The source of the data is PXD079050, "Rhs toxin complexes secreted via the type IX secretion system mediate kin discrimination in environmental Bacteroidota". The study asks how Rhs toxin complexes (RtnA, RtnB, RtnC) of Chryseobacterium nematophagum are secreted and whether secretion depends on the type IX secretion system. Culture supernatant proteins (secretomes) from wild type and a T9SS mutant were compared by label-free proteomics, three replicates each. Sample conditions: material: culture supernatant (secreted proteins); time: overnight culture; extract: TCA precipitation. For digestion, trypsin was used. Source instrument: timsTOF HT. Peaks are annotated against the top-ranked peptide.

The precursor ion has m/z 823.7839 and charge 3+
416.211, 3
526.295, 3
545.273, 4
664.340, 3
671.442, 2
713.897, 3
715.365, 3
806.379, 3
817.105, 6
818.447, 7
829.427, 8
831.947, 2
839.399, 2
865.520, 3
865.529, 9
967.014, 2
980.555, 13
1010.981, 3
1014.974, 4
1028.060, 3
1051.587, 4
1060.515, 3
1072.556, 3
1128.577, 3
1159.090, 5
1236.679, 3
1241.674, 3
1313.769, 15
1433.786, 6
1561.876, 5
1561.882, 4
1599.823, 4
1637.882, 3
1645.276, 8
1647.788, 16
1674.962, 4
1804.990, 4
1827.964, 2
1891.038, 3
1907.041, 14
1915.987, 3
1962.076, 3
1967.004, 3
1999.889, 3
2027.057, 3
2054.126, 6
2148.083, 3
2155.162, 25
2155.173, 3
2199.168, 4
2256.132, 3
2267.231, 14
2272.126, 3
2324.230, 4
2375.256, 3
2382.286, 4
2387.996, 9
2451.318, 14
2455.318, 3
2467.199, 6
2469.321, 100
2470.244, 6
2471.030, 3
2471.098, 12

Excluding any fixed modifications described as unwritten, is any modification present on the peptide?
No modification to report.

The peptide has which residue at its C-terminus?
Lysine (K)

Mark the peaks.
416.211 is b4 | 526.295 is y11^2+ | 545.273 is b5-18 | 664.340 is b6 | 671.442 is y7 | 865.529 is y9 | 980.555 is y10 | 1051.587 is y11 | 1433.786 is y15 | 1561.876 is y16 | 1674.962 is y17 | 1907.041 is y19 | 2054.126 is y20 | 2155.162 is y21 | 2382.286 is y23 | 2469.321 is parent

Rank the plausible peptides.
SNITFTMIKPDAVADGHIGAILGK
How sure: 0.99
Next best: nothing close